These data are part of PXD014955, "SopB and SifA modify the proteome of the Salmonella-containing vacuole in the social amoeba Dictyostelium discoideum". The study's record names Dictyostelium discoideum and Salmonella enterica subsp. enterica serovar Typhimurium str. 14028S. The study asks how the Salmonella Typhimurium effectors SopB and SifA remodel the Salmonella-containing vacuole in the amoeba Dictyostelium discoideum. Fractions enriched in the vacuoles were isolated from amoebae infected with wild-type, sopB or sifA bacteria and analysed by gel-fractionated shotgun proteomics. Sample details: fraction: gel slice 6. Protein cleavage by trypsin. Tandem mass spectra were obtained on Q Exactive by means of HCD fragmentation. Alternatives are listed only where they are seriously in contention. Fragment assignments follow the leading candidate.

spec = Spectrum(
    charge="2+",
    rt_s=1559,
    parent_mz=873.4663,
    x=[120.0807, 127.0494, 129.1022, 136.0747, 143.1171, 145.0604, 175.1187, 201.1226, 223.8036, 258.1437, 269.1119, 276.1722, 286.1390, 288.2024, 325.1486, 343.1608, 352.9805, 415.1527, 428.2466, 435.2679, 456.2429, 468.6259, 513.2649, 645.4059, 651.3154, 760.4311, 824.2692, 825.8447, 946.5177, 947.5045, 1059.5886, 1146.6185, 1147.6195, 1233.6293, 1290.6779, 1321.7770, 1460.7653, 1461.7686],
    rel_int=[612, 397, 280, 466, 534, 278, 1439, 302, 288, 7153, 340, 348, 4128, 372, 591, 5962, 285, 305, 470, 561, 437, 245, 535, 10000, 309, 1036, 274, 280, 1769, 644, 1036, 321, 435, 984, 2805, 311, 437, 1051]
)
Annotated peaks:
- y1, 175.1187
- y2, 288.2024
- y3, 435.2679
- y5, 645.4059
- y6, 760.4311
- y7, 946.5177
- y8, 1059.5886
- y9, 1146.6185
- y11, 1290.6779
- y13, 1460.7653
- b2, 286.1390
- b3, 343.1608
- b4, 456.2429
- b5, 513.2649
- b3-H2O, 325.1486
- a1, 145.0604
- a2, 258.1437
- a4, 428.2466
- internal SL, 201.1226
- imm. F, 120.0807
- y9 iso1, 1147.6195
What it could be: {"(cam)-DLGIGSSLWDPIFIR": 0.40, "D(cam)LGIGSSLWDPIFIR": 0.30}
The peaks do not settle the modification site.
Precursor neutral mass: 1744.918 Da